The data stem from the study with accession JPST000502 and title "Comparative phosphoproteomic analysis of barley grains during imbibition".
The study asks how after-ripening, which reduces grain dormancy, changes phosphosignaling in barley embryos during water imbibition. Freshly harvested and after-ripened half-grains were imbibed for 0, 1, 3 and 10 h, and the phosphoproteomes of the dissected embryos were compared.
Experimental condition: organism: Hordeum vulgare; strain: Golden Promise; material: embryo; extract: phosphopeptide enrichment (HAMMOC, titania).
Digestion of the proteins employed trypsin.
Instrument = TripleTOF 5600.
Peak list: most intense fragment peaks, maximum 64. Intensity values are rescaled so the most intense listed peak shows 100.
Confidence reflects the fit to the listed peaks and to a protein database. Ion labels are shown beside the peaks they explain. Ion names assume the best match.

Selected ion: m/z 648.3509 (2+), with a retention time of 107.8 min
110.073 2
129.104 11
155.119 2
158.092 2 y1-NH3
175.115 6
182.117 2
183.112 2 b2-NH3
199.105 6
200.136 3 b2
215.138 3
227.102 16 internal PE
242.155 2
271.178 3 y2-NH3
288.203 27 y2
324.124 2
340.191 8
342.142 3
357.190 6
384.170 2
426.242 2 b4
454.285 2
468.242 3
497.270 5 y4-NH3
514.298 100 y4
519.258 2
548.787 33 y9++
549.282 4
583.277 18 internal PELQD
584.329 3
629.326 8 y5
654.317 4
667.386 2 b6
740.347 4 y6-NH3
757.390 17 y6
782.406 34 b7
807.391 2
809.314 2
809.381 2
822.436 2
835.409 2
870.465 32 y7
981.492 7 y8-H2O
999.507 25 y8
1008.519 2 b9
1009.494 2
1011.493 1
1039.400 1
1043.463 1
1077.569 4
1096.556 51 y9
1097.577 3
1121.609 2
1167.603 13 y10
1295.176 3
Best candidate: KAPELQDPEIR (confidence 99%)
Modified residues: none
Molecular formula: C56H94N16O19
Mass error: -0.7 ppm
Matched intensity: 81%
Bonds covered: 8 of 10
Measured neutral mass: 1294.687 Da